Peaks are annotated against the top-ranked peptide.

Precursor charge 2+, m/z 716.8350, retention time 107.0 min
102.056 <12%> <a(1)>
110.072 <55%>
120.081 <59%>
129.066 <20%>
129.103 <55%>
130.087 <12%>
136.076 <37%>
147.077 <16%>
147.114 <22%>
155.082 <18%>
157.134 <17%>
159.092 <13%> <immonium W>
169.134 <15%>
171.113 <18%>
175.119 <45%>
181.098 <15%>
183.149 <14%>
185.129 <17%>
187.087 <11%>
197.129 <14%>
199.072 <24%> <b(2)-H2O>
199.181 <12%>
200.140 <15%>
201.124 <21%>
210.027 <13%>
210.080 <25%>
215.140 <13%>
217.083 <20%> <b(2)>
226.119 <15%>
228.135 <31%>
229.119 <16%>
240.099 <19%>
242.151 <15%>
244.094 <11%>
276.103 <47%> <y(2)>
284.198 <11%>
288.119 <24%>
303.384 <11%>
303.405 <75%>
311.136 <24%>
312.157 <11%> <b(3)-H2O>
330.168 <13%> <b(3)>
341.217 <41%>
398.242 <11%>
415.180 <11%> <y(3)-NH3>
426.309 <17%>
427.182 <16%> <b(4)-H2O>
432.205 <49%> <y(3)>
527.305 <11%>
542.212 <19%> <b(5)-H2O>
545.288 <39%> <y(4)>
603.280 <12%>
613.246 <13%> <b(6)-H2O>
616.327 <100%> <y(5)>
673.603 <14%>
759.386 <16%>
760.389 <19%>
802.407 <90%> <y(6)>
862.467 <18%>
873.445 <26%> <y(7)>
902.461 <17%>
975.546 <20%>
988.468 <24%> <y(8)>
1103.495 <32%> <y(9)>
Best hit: ESLDDAWAIRPC[Carbamidomethyl]
Est. probability: 99%
Error: +7.1 ppm
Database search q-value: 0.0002
Protein's organism: Drosophila melanogaster
Termini: one end was not made by the enzyme
Order not fixed by the main ion series: E1-S2, P11-C12

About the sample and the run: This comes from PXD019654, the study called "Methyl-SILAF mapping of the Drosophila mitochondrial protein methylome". The sample derives from Drosophila melanogaster. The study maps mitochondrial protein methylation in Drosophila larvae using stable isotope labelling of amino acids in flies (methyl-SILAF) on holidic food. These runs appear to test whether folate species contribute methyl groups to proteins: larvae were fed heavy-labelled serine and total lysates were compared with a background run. Proteins were proteolysed with trypsin. Fragmented by HCD.